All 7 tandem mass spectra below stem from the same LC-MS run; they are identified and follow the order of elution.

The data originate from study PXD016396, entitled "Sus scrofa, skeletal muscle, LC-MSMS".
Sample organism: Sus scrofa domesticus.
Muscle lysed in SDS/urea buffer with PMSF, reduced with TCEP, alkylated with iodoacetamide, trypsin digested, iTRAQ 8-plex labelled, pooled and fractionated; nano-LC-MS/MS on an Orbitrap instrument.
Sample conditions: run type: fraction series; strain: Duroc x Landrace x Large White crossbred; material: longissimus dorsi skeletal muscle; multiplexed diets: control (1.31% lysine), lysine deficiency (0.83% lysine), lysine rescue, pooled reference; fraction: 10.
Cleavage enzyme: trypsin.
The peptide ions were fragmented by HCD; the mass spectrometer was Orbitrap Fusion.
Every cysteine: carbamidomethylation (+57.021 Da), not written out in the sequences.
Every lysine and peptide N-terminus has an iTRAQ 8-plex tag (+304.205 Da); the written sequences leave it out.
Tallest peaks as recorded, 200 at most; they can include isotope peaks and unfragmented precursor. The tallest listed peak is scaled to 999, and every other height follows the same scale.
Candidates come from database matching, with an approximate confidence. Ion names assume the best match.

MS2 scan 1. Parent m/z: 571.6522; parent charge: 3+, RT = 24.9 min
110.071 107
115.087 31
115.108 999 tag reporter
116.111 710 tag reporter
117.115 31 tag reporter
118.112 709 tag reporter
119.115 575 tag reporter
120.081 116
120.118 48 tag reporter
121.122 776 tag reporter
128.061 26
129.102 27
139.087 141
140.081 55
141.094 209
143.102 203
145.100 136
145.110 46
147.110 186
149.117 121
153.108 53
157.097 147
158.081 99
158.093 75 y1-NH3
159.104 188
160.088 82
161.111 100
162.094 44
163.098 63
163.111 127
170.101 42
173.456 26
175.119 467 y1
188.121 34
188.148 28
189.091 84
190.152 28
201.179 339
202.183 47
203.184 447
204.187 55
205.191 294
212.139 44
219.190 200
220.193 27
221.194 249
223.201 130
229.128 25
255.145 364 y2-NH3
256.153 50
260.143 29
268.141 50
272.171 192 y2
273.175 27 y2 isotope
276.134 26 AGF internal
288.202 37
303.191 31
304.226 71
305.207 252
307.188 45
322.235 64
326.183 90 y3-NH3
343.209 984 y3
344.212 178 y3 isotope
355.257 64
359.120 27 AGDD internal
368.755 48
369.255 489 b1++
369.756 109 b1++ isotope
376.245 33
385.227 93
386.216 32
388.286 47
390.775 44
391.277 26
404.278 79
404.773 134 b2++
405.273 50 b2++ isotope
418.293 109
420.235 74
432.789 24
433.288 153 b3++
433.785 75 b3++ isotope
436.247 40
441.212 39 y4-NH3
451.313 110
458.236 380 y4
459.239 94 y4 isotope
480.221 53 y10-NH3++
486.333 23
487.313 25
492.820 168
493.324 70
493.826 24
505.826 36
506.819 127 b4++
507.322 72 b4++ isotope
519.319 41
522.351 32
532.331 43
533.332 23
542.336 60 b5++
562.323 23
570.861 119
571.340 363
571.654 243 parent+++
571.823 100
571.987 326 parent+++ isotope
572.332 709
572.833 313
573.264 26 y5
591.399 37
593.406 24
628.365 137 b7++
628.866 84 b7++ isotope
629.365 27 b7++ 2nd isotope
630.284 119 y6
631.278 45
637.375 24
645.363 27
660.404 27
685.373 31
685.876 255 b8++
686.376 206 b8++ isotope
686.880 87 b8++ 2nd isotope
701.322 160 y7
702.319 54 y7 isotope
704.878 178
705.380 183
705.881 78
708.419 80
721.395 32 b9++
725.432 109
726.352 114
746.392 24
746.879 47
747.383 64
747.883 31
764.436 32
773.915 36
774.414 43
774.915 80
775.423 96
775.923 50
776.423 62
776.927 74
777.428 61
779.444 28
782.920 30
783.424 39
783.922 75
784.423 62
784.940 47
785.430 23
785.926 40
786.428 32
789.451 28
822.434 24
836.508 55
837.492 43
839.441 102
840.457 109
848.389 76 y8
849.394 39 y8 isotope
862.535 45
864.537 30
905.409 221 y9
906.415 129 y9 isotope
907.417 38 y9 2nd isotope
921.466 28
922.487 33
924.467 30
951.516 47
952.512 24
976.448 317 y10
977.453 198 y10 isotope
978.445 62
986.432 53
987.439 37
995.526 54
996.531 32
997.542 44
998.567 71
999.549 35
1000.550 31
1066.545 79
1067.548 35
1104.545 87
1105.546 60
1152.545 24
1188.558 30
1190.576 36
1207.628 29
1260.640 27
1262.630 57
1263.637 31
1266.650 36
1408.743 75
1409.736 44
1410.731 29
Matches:
#1 KAGFAGDDAPR (99%)
Precursor mass error: -7.0 ppm | Matched intensity: 48% | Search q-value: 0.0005

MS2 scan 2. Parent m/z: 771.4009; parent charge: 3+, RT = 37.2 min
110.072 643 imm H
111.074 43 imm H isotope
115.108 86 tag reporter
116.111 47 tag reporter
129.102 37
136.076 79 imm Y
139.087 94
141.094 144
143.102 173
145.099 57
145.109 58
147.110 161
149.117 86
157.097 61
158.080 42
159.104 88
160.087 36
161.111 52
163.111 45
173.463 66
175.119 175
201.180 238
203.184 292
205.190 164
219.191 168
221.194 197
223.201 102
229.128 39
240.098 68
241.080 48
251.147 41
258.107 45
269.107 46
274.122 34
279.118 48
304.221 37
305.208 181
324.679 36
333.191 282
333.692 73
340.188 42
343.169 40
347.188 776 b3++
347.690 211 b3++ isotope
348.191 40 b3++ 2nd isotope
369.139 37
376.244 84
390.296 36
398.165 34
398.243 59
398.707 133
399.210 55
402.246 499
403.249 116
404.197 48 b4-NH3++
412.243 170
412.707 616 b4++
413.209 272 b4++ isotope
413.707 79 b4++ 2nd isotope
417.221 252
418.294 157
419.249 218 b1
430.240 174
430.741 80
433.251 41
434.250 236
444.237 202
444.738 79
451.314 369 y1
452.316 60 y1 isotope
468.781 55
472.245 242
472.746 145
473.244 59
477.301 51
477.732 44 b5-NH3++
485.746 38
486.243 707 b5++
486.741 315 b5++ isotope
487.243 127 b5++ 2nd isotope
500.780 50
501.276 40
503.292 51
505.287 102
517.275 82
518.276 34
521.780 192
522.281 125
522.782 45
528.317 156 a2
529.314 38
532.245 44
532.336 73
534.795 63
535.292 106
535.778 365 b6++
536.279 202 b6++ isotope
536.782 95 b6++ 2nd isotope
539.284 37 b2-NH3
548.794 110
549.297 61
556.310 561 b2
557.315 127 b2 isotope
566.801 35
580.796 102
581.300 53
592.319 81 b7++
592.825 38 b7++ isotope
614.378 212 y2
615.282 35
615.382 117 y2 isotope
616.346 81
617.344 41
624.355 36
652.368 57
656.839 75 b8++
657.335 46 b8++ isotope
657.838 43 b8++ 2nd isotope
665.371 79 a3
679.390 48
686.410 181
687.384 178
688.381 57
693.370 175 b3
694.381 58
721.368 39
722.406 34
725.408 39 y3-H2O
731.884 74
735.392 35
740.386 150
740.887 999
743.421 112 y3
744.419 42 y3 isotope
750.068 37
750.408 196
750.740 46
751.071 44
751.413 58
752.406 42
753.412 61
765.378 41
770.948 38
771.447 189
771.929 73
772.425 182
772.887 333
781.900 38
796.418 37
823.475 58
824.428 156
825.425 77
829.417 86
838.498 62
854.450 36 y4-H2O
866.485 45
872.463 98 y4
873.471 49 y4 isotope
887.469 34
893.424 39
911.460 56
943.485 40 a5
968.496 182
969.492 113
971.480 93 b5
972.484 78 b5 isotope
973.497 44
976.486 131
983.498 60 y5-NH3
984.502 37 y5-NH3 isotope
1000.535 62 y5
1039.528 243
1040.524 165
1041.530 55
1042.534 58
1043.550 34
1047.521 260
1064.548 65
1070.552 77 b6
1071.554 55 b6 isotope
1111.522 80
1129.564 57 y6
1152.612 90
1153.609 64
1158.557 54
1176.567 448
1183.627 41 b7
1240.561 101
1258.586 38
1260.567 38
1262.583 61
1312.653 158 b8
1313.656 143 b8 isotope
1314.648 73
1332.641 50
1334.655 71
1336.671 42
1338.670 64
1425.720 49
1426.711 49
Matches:
#1 NHHMFVLEQEEYK (99%)
Precursor mass error: -3.1 ppm | Matched intensity: 36% | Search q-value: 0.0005

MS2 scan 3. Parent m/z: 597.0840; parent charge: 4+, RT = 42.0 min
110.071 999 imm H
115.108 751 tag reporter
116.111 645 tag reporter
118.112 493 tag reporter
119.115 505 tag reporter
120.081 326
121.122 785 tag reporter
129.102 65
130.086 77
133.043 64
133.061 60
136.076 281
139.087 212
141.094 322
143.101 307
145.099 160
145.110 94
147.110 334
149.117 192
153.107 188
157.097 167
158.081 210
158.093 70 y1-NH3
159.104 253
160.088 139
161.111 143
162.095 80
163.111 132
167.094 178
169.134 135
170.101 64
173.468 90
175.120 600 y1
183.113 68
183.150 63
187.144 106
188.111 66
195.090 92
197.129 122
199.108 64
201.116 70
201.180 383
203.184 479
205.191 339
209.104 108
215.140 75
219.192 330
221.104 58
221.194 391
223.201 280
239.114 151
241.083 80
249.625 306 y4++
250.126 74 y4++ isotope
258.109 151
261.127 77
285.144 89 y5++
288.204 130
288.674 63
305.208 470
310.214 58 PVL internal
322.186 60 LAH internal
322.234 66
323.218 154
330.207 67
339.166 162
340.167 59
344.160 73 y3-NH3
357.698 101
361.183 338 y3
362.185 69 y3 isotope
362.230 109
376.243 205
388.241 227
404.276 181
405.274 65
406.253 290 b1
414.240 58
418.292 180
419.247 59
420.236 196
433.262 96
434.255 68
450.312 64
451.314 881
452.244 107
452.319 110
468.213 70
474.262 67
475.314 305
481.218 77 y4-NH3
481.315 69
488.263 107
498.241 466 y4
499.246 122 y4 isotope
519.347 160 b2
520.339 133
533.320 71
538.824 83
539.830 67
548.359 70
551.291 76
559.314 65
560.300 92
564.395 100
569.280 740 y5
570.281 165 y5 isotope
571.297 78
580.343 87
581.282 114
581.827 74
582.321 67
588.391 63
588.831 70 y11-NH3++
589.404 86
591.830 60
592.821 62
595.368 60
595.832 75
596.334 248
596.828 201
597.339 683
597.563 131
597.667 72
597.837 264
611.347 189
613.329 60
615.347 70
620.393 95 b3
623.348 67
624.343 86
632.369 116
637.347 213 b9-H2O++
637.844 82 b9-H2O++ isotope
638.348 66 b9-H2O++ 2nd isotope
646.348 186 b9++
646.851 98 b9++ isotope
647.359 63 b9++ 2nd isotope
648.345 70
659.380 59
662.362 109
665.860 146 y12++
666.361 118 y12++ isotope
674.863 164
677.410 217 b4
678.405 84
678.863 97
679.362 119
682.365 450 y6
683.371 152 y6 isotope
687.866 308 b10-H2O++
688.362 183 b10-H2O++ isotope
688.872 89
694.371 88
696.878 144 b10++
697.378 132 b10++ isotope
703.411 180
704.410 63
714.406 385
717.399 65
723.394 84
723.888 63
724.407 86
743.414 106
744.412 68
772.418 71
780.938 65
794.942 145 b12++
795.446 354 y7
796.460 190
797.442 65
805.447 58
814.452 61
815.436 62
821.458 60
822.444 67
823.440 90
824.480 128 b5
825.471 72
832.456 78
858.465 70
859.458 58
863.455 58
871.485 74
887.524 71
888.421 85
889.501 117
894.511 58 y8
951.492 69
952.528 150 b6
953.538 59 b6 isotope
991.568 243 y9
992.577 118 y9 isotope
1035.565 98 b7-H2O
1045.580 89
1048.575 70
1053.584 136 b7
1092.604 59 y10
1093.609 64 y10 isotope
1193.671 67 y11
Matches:
#1 TITGFQTHTTPVLLAHGER with an M+2 precursor (99%)
Matched intensity: 38% | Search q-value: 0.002

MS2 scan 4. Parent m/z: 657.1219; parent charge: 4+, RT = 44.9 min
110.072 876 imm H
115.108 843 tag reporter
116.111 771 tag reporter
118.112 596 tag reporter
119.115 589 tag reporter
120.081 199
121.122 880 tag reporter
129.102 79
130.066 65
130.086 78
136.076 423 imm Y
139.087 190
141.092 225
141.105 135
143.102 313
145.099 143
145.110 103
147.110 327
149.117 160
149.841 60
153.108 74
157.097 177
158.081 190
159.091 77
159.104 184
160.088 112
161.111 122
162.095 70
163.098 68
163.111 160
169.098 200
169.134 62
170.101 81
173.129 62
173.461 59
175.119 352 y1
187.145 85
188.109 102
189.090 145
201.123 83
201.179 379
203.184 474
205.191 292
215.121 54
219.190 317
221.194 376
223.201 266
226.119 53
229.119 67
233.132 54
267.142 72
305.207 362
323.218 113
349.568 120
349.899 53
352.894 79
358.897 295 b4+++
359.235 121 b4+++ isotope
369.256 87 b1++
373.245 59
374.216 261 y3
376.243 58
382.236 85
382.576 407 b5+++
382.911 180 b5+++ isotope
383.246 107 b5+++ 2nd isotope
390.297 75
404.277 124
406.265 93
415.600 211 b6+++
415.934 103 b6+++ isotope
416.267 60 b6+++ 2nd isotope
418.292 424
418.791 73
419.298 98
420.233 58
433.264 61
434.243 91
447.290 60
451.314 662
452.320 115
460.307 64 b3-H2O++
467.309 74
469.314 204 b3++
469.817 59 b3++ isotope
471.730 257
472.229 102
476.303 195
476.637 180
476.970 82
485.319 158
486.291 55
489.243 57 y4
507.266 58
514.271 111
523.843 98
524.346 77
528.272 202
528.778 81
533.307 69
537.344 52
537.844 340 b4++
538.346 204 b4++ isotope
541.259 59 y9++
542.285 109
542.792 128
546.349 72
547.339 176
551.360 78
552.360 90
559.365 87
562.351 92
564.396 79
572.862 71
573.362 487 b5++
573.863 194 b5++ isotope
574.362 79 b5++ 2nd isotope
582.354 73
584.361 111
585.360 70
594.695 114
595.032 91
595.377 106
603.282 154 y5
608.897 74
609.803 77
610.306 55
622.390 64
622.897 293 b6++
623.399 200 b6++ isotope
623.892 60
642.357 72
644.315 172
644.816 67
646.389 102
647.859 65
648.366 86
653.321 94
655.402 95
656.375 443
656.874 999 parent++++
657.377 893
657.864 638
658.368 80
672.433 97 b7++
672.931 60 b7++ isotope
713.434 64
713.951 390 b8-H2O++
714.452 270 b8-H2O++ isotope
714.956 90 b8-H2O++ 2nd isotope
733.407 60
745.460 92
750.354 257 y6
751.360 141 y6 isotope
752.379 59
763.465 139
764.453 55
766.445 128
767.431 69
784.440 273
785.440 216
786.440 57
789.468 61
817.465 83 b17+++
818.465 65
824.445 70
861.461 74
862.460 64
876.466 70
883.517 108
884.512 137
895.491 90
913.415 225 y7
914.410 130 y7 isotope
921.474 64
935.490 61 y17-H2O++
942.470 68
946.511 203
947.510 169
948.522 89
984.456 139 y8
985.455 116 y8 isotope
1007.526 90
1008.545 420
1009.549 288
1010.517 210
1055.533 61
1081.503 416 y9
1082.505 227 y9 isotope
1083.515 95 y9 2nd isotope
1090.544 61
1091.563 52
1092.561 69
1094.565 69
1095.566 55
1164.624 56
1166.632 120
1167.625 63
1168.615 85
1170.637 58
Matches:
#1 KVTHAVVTVPAYFNDAQR with an M+1 precursor (99%)
Matched intensity: 40% | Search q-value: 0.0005

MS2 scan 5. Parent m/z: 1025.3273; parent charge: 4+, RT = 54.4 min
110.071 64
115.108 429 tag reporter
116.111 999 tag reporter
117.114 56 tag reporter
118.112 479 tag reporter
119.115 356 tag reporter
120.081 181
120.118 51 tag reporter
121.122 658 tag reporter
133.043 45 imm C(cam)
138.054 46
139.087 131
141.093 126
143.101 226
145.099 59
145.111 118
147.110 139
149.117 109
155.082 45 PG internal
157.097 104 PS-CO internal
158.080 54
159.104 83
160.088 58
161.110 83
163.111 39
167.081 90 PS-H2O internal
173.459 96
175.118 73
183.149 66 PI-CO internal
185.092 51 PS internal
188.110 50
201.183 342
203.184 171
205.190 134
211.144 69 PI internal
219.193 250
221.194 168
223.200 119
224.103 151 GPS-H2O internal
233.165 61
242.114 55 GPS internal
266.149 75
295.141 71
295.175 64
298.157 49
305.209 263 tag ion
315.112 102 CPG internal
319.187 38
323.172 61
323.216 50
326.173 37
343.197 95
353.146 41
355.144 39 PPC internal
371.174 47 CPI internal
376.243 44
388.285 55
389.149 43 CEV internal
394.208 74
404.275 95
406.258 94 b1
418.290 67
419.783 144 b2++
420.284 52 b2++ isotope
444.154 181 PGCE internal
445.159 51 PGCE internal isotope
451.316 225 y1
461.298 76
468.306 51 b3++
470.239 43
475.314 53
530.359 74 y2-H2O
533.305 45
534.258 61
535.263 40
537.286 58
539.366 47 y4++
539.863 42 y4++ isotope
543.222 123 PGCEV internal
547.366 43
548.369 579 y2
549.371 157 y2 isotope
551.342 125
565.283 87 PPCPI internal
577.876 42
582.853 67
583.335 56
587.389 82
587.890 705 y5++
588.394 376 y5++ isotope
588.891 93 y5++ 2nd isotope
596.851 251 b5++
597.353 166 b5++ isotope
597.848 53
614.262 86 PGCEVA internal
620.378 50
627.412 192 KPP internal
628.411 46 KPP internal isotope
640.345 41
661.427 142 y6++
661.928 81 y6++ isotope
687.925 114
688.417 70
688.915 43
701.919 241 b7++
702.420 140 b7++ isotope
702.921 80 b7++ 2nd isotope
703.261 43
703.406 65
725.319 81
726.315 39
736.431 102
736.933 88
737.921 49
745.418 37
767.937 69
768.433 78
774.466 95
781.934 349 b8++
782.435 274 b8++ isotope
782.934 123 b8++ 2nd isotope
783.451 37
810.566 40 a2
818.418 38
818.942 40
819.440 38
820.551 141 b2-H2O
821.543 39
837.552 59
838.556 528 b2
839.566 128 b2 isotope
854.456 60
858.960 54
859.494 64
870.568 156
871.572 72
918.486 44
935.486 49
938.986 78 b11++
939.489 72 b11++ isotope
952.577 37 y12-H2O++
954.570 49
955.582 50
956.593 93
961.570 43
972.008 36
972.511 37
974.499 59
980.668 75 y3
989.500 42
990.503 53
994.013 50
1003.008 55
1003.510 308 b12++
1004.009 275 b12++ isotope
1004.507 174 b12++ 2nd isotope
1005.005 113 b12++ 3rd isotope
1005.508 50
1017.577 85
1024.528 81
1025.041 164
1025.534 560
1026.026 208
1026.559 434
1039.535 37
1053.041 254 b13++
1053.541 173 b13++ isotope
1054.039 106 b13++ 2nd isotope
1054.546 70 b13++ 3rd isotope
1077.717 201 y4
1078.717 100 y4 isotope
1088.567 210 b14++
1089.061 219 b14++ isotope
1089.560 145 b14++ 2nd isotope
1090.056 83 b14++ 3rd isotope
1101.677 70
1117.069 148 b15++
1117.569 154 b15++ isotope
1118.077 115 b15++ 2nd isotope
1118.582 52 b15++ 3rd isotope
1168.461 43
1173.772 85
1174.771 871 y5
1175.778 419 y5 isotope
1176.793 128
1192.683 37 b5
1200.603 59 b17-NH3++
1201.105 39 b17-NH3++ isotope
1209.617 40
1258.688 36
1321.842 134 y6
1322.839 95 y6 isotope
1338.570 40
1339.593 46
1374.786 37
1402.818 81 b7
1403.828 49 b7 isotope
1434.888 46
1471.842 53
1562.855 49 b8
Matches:
#1 TKPPCPICPGCEVAGPSVFIFPPKPK with an M+1 precursor (99%)
Matched intensity: 62% | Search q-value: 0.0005

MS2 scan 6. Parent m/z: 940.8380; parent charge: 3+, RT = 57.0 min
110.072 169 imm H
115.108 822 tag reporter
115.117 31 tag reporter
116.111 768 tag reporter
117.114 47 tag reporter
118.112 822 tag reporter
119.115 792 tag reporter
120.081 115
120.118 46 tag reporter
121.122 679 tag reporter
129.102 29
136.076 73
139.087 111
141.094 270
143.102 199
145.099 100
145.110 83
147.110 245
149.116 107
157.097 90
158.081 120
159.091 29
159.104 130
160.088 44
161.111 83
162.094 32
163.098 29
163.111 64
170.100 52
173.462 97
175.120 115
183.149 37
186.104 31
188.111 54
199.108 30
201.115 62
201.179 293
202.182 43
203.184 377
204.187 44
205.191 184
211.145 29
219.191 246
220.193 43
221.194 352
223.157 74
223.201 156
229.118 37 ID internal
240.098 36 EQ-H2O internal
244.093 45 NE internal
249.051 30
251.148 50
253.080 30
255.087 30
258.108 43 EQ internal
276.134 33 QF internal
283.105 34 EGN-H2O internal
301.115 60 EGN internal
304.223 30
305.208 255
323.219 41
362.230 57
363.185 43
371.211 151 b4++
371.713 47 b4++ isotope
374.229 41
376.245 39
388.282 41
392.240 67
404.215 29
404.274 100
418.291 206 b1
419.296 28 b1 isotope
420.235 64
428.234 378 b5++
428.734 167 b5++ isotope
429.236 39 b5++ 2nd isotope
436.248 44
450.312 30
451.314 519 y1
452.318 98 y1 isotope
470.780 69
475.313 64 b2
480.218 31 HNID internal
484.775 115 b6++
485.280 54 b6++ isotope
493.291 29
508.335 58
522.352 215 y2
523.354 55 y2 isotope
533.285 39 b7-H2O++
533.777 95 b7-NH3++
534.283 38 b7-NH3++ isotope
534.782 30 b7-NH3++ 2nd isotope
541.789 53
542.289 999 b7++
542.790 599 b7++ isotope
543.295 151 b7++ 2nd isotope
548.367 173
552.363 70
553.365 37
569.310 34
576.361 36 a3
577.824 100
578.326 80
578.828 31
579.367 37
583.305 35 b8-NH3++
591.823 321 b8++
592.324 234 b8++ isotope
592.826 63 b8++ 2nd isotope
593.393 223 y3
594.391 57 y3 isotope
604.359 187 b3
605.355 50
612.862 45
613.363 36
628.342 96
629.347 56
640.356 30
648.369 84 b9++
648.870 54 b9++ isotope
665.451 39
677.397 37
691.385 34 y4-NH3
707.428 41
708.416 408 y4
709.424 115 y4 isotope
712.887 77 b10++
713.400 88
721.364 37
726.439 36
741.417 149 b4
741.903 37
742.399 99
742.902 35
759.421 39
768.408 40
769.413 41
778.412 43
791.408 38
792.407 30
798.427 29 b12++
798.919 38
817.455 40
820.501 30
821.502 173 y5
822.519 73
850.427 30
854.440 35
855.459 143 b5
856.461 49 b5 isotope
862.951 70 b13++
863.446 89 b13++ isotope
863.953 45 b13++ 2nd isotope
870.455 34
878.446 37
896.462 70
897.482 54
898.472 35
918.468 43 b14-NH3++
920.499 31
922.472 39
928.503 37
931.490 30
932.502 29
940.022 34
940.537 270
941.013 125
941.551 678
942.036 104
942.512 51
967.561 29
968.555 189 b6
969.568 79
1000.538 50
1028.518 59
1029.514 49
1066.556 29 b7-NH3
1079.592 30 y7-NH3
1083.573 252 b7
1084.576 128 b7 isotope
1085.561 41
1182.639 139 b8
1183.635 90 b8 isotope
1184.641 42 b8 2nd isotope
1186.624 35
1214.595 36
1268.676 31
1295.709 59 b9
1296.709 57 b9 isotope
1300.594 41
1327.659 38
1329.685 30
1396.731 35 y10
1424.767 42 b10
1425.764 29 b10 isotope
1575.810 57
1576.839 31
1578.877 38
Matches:
#1 LGEHNIDVLEGNEQFIN[Deamidated]AAK (98%)
Precursor mass error: +0.2 ppm | Matched intensity: 56% | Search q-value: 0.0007

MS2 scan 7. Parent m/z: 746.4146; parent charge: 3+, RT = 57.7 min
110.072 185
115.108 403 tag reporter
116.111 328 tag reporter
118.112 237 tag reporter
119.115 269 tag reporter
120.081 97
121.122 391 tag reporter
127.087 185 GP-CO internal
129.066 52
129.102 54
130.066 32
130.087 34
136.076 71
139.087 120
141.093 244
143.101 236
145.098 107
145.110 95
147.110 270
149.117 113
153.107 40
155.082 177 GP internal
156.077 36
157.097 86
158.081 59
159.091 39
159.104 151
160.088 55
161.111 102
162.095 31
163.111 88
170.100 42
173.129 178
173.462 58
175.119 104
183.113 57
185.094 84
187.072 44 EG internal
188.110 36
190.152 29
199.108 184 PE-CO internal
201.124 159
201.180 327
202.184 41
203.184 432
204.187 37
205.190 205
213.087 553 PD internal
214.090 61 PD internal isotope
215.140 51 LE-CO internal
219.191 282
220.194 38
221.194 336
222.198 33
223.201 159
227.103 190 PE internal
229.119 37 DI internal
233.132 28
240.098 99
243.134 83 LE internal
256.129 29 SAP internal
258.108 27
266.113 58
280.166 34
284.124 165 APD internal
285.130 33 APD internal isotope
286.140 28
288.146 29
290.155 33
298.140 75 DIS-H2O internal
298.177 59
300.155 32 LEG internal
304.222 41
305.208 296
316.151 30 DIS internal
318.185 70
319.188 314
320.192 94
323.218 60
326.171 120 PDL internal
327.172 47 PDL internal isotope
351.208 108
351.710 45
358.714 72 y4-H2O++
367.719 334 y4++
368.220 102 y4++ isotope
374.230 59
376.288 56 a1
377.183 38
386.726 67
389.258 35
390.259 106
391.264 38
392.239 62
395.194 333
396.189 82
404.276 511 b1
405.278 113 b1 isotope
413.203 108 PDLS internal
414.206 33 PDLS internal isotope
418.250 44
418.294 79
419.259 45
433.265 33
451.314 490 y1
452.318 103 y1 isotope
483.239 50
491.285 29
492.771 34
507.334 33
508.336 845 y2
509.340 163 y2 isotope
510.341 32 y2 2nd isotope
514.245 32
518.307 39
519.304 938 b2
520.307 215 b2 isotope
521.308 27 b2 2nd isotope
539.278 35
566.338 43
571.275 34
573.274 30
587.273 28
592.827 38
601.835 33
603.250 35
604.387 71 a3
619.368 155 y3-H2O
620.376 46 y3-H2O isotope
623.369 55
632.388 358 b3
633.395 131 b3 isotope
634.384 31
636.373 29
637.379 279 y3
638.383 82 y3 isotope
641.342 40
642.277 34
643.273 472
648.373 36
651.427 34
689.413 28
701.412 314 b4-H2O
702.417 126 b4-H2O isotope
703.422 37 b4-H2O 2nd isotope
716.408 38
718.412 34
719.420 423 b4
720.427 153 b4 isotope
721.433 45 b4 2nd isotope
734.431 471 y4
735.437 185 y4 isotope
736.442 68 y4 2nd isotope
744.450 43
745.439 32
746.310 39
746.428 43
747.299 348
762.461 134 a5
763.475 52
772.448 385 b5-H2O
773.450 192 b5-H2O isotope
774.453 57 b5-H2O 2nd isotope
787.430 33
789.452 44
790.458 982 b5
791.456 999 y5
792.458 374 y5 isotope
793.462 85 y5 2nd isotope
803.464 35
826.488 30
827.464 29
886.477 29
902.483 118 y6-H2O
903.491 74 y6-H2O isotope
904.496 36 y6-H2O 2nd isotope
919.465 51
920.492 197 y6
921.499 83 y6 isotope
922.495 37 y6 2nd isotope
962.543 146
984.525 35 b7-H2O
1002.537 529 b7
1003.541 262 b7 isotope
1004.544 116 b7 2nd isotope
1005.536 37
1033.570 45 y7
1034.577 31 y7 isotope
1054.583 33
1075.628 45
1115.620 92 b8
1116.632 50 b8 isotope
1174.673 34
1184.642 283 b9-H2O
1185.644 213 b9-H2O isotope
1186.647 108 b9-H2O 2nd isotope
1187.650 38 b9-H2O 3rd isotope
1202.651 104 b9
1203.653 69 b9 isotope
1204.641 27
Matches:
#1 VDISAPDLSLEGPEGK with an M+2 precursor (99%)
Matched intensity: 62% | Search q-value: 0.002